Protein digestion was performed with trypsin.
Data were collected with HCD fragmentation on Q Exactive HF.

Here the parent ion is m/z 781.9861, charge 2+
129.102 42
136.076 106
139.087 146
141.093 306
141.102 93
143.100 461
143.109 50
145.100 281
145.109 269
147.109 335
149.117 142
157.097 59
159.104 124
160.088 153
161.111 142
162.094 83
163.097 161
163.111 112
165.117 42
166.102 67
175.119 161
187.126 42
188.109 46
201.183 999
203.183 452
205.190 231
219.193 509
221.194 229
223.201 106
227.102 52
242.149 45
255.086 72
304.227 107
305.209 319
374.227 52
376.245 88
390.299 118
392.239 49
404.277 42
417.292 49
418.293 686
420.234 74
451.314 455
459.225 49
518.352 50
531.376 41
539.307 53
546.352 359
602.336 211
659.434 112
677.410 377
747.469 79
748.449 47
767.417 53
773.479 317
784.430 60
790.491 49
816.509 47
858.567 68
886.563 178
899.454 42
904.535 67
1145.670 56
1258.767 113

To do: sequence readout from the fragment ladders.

Precursor (2+) at m/z 781.9861: neutral mass 1561.958 Da.

y series | from C-terminus | start H2O + H+ (19.018):
y1 451.314: +432.296 = K(+304.21)
y3 677.410: +226.096 = a gap that could be E + P
y4 790.491: +113.081 = L/I
y5 904.535: +114.044 = N
y7 1145.670: +241.135 = a gap that could be L/I + Q
From the final y ion to the whole peptide (MH+): 417.29 = L/I with the terminal +304.21

b series | from N-terminus | start H+ (1.007):
b1 418.293: +417.286 = L/I with the terminal +304.21
b2 546.352: +128.059 = Q
b3 659.434: +113.082 = L/I
b4 773.479: +114.045 = N
b5 886.563: +113.084 = L/I
Taking water and the last b ion from MH+ leaves 658.39 = an unresolved gap

From these steps alone: (itraq8)-LQLNL(226.096 Da)K(itraq8). L stands for leucine or isoleucine, which have the same mass.

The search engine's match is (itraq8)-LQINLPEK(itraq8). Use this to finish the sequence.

226.096 = PE (calculated 226.095)
Calculated mass 1561.965 Da; observed 1561.958 Da.

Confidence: very strong, 98%
Fragment assignments:
intact tag	305.21
a1	390.30
b1	418.29
y1	451.31
a2	518.35
b2	546.35
b3	659.43
y3	677.41
b4	773.48
y4	790.49
a5	858.57
b5	886.56
y5	904.54
y7	1145.67